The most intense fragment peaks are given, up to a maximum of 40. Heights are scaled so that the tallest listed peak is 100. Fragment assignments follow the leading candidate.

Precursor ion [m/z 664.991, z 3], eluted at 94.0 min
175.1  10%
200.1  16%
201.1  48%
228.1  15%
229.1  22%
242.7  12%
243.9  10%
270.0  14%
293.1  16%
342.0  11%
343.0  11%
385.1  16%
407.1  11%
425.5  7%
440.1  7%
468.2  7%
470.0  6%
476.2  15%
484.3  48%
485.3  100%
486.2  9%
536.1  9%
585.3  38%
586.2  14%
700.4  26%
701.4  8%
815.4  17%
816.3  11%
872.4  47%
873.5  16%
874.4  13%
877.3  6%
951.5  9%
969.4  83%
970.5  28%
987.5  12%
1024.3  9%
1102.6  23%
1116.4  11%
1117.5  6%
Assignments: 175.1 y1; 484.3 y4; 242.7 y4++; 585.3 y5; 700.4 y6; 815.4 y7; 872.4 y8; 969.4 y9; 485.3 y9++; 1116.4 y10; 229.1 b2; 342.0 b3; 877.3 b7; 1024.3 b8; 476.2 y9-H2O++; 201.1 a2; 293.1 y5++ or b5++; 586.2 y5 isotope; 701.4 y6 isotope; 816.3 y7 isotope; 873.5 y8 isotope; 970.5 y9 isotope; 1117.5 y10 isotope
Top hit: DLLNEYEFPGDDTPIVR
Confidence: firm
PTMs: none
Monoisotopic mass: 1991.9476 Da
Intensity explained: 75%
Bond coverage: 10 of 16
Protein match: Elongation factor Tu (tuf, E8RK92)
Location: 157-173
Organism: Filifactor alocis
Precursor neutral mass: 1991.951 Da

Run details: The biological source of the sample is Filifactor alocis. The peptides come from proteins digested with trypsin. Spectra from Orbitrap Fusion, fragmentation method HCD. Low-resolution MS/MS; allow 0.5 m/z on fragment masses.